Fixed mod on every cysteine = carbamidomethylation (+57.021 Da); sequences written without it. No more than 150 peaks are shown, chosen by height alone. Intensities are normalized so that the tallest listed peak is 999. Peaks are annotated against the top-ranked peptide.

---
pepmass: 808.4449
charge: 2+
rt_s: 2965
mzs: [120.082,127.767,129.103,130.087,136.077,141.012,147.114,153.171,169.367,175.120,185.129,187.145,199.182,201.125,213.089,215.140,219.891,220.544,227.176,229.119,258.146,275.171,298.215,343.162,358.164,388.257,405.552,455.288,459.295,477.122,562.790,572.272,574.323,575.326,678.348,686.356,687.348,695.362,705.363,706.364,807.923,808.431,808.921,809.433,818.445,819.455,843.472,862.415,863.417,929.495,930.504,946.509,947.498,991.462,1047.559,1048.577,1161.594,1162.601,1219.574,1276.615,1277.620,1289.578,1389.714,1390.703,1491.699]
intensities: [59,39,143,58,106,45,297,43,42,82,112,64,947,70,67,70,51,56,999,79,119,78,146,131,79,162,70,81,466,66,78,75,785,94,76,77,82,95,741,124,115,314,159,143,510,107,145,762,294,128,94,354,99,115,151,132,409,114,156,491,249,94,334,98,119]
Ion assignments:
147.11: y1 +K
275.17: y2 +Q
388.26: y3 +L
459.30: y4 +A
574.32: y5 +N[Deamidated]
705.36: y6 +M
818.45: y7 +I
946.51: y8 +Q
1047.56: y9 +T
1161.59: y10 +N
1276.62: y11 +D
1389.71: y12 +L
695.36: y12++
227.18: b2 +LL
455.29: b4 +LD
129.10: y1-H2O
130.09: y1-NH3
258.15: y2-NH3
686.36: y12-H2O++
199.18: a2
185.13: internal-AL
201.13: internal-LD-CO
229.12: internal-LD
343.16: internal-LDN
575.33: y5 M+1
706.36: y6 M+1
819.46: y7 M+1
1162.60: y10 M+1
1277.62: y11 M+1
Proposed sequence: LLLDNTQIMN[Deamidated]ALQK
ID confidence: very strong, 99%
Other possibilities: none found
Mods: deamidation on N10
Theoretical neutral mass: 1614.8651 Da
Precursor mass error: +6.3 ppm
Explained intensity: 66%
Backbone bonds with an ion: 12 of 13
Neutral mass: 1614.875 Da

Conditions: This one is from Homo sapiens. Cleavage enzyme: trypsin. The fragments were produced by HCD.